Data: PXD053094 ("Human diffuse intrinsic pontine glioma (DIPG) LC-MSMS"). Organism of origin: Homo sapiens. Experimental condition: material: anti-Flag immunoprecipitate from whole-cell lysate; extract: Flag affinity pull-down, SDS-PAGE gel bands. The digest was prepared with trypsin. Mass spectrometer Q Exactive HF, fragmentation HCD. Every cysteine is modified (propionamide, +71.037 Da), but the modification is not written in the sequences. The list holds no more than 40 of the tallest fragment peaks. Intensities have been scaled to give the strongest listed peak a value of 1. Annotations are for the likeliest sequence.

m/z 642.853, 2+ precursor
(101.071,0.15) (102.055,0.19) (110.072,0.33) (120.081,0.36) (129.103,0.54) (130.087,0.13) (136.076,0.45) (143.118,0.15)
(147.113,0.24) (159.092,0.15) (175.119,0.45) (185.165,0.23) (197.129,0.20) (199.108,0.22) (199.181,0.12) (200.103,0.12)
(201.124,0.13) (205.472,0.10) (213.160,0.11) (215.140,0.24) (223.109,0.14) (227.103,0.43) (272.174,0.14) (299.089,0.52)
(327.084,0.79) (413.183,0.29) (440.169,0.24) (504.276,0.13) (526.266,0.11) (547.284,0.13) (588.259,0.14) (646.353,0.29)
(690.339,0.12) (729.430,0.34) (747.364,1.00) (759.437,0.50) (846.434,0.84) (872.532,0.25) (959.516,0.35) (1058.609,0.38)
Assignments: 175.119 (y1 +R), 547.284 (y4 +EKD), 646.353 (y5 +V), 759.437 (y6 +L), 1058.609 (y8 +WI), 227.103 (b2 +PE), 413.183 (b3 +W), 526.266 (b4 +I), 199.108 (a2), 102.055 (imm E), 159.092 (imm W)
Possible identities:
- PEWILVEKDR 99%
PTMs: none | Monoisotopic mass: 1283.6874 Da | Intensity explained: 27% | Cleavages seen: 6 of 9 | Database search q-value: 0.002 | From protein: Reticulocalbin-2 (RCN2, Q14257) | Protein positions: 225-234 | Measured neutral mass: 1283.691 Da | Order not shown by the fragments: P1-E2, E7-D9